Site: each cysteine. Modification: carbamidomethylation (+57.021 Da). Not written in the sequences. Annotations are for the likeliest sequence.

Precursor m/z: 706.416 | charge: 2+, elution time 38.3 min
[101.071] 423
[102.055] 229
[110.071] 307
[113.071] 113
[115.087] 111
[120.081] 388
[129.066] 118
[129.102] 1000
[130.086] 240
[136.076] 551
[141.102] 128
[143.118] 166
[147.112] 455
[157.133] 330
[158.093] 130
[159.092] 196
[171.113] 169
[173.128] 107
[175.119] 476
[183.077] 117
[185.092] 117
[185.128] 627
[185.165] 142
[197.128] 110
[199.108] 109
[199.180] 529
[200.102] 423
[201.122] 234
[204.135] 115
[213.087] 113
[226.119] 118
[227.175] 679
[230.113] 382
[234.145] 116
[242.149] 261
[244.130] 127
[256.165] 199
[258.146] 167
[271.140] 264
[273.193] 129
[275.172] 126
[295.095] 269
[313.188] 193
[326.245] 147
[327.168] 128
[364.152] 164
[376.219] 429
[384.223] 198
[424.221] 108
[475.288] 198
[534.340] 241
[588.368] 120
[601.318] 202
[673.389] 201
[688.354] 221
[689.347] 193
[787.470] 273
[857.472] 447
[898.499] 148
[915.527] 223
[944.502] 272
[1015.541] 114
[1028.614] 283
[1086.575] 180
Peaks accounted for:
147.112	y1
234.145	y2
475.288	y4
673.389	y6
857.472	y8
944.502	y9
1015.541	y10
1086.575	y11
227.175	b2
326.245	b3
129.102	y1-H2O
130.086	y1-NH3
199.180	a2
230.113	internal AAS
242.149	internal VAA
327.168	internal PTQ
101.071	imm(Q)
Match: ILVAASPSPTQLSK
Match confidence: 90%
PTMs: none
Intensity explained: 37%
Bond coverage: 9 of 13
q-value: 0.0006
Protein: AP2/ERF domain-containing protein (PHATRDRAFT_45659, B7FYF5)
Position in protein: 666-679
Taxon: Phaeodactylum tricornutum

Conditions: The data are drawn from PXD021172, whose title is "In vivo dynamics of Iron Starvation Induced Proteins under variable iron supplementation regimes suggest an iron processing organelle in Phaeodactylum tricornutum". The sample was taken from Phaeodactylum tricornutum. Recorded for this sample: material: cells. Protease: trypsin. These spectra were measured on Q Exactive Plus.